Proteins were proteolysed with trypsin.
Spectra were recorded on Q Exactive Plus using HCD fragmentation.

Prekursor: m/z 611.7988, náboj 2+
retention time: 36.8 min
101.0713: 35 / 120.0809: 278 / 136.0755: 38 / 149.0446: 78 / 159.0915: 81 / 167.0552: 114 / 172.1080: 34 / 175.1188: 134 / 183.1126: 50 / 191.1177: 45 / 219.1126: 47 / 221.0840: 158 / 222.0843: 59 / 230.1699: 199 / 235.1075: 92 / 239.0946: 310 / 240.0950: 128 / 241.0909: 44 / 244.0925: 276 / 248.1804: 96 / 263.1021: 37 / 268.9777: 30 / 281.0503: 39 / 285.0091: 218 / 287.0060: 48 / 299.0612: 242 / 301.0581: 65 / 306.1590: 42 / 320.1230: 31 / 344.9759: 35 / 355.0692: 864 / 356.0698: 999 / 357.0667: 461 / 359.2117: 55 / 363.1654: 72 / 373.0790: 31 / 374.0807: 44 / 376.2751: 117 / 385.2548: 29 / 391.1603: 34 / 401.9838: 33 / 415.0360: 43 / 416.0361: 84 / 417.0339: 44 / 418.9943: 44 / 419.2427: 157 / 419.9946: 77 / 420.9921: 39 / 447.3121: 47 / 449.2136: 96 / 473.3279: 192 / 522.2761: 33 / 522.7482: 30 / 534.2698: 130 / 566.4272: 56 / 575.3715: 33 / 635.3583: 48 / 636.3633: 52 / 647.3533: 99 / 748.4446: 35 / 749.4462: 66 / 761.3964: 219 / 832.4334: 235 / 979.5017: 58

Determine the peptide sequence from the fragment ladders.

With a charge of 2+, the precursor at m/z 611.7988 amounts to 1221.583 Da as a neutral molecule.

y ladder, read from the C-terminal end, beginning with water plus a proton (19.018):
y1 175.1188: +156.1010 = R
y2 306.1590: +131.0402 = M
y3 419.2427: +113.0837 = L/I
y4 534.2698: +115.0271 = D
y5 647.3533: +113.0835 = L/I
y6 761.3964: +114.0431 = N
y7 832.4334: +71.0370 = A
y8 979.5017: +147.0683 = F
Last y ion to whole peptide (MH+): 243.09 = possibly D + Q, or E + N, or G + W (order not shown)

Series: b; read from: N-terminus; start: a proton (1.007):
b ion 244.0925: +243.0852 = possibly D + Q, or E + N, or G + W (order not shown)
b ion 391.1603: +147.0678 = F

From these steps alone: <gap 243.0852>FANLDLMR. L = Leu or Ile.

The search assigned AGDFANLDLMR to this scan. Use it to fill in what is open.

The gap of 243.0852 is AGD, calculated 243.086.
Whole peptide: calculated 1221.581 Da, measured 1221.583.

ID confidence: 99%
Matched peaks: 101.0713 (a2) | 120.0809 (Imm-F) | 175.1188 (y1) | 244.0925 (b3) | 306.1590 (y2) | 320.1230 (internal-GDF) | 363.1654 (a4) | 391.1603 (b4) | 419.2427 (y3) | 534.2698 (y4) | 647.3533 (y5) | 761.3964 (y6) | 832.4334 (y7) | 979.5017 (y8)